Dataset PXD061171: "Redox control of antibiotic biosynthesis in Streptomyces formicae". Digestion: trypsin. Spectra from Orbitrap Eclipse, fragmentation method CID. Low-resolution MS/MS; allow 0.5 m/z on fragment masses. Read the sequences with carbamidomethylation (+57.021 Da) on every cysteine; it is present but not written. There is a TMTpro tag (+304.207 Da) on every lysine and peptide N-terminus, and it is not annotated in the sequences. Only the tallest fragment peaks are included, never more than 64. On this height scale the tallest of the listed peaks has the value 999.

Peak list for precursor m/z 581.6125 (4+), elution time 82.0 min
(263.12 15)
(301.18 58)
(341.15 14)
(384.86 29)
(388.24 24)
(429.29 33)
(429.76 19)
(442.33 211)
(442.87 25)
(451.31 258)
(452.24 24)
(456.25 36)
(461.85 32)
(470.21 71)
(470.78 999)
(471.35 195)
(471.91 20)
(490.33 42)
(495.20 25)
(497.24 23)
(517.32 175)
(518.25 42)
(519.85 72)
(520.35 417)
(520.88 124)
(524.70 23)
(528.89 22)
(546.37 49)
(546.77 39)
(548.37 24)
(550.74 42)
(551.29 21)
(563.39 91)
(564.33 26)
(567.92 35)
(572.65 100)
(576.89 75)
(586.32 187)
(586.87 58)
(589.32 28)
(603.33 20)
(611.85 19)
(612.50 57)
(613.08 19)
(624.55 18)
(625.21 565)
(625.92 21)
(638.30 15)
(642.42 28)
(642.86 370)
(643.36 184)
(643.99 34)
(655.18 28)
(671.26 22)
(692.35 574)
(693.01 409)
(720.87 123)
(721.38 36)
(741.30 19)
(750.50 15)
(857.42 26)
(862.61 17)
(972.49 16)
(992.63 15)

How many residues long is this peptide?
It contains 13 residues.

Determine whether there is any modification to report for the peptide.
Nope.

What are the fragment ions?
451.31 y_1 +K
442.33 y_2(2+) +K
470.78 y_3(2+) +G
520.35 y_4(2+) +V
612.50 y_6(2+) +AL
517.32 b_2 +VI
857.42 b_5 +PGW
642.86 b_9(2+)
692.35 b_10(2+) +V
720.87 b_11(2+) +G
586.32 b_8(2+) or a_3
452.24 y_1 iso1
518.25 b_2 iso1

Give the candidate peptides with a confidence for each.
VIPGWDQALVGKK
How sure: 99%

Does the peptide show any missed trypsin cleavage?
1, C-terminal to K12.

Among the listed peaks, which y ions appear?
y1, y2, y3, y4 and y6.

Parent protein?
peptidylprolyl isomerase (KY5_1441c, A0A291Q428), residues 132 to 144.

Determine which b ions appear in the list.
b2, b5, b9, b10 and b11.